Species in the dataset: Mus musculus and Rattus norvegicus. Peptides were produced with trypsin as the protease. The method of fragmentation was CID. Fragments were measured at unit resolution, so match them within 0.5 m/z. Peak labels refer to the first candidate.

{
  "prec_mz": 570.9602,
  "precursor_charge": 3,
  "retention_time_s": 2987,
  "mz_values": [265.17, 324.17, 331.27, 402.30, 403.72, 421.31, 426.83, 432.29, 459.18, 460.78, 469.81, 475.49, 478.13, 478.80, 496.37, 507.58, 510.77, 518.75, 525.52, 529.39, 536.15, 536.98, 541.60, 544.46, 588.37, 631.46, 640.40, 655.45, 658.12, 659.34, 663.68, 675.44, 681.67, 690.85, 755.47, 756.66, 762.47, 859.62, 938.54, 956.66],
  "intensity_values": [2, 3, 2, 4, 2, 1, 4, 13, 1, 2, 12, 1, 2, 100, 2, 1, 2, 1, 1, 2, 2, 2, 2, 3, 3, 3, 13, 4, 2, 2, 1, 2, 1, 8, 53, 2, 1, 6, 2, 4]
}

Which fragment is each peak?
331.27 y3+, 402.30 y4+, 588.37 y5+, 762.47 y7+, 859.62 y8+, 956.66 y9+, 478.80 y9++, 640.40 y12++, 432.29 b3+, 755.47 b6+, 426.83 b7++, 655.45 b11++, 690.85 b12++, 469.81 y9-H2O++, 631.46 y12-H2O++, 756.66 b6+ isotope

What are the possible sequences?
{"RFQPPEPPSSWAGVR": "almost certain, 99%"}

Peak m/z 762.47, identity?
m/z 762.47 is y7+: the last 7 residues (SSWAGVR), charge 1+.